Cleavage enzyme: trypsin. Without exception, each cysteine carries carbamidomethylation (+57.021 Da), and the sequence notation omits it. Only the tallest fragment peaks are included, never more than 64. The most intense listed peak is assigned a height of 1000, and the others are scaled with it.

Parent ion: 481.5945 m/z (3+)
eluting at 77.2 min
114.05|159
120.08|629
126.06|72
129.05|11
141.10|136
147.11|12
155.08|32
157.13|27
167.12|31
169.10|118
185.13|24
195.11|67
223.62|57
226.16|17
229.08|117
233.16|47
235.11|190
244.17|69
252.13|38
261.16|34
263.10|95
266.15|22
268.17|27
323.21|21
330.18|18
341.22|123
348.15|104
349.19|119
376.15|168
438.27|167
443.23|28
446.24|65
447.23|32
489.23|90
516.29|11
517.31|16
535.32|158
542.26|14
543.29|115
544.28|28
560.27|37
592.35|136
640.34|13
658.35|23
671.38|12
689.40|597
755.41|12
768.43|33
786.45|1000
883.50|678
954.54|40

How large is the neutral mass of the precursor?
1441.762 Da; that is (m/z − 1.00728) times 3.

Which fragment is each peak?
114.05 [b(1)], 120.08 [imm F], 141.10 [AP-28 internal], 147.11 [y(1)], 155.08 [PG internal], 157.13 [IA-28 internal], 167.12 [PP-28 internal], 169.10 [AP internal], 185.13 [IA internal], 195.11 [PP internal], 226.16 [y(2)-18], 229.08 [b(2)], 233.16 [FI-28 internal], 235.11 [DF-28 internal], 244.17 [y(2)], 252.13 [PPG internal], 261.16 [FI internal], 263.10 [DF internal], 266.15 [APP internal], 268.17 [y(5)^2], 323.21 [y(3)-18], 341.22 [y(3)], 348.15 [a(3)], 349.19 [PPPG internal], 376.15 [b(3)], 438.27 [y(4)], 446.24 [PPPGP internal], 447.23 [DFIA internal], 489.23 [b(4)], 535.32 [y(5)], 542.26 [b(5)-18], 543.29 [PPPGPP internal], 560.27 [b(5)], 592.35 [y(6)], 689.40 [y(7)], 786.45 [y(8)], 883.50 [y(9)], 954.54 [y(10)]

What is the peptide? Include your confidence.
1. [Acetyl]-ADFIAPPPGPPPPK [99%]

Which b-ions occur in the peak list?
b1, b2, b3, b4 and b5.